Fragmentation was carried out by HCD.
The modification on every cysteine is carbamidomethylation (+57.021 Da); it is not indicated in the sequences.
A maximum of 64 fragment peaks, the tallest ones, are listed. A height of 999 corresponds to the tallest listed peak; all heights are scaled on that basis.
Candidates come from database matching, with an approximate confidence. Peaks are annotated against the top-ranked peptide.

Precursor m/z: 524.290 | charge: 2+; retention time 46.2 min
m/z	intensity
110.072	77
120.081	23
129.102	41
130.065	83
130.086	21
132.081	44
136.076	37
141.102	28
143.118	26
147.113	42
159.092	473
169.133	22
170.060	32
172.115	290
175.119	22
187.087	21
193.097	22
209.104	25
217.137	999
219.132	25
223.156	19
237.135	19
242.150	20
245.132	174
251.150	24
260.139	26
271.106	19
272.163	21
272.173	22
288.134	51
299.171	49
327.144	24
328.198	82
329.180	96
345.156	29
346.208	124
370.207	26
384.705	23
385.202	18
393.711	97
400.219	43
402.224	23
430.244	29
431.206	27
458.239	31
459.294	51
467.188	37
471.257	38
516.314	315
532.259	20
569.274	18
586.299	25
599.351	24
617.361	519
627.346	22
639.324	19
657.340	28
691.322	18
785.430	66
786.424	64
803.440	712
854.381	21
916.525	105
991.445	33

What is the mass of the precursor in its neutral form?
With 1.00728 as the proton mass, (m/z − 1.00728) × 2 = 1046.565 Da.

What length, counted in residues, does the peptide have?
9 amino acid residues.

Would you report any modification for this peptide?
No, none to report.

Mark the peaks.
a2 = 217.14 | y7 = 803.44 | y6 = 617.36 | imm. W = 159.09 | y5 = 516.31 | b2 = 245.13 | y3 = 346.21 | y8 = 916.53 | y7-NH3++ = 393.71 | y3-NH3 = 329.18 | y3-H2O = 328.20 | y7-H2O = 785.43 | int(WT) = 288.13 | y4 = 459.29 | int(GIQ) = 299.17 | int(TGIQ) = 400.22 | y1 = 147.11 | y1-H2O = 129.10 | int(LWTG) = 458.24 | int(WTG) = 345.16 | int(GIQA) = 370.21 | int(WT-CO) = 260.14 | y6-H2O = 599.35 | int(WTG-H2O) = 327.14 | y7++ = 402.22 | y1-NH3 = 130.09 | int(TGI) = 272.16 | int(IQ) = 242.15 | b4 = 532.26

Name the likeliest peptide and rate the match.
MLWTGIQAK - 0.90

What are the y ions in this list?
y1, y3, y4, y5, y6, y7 and y8.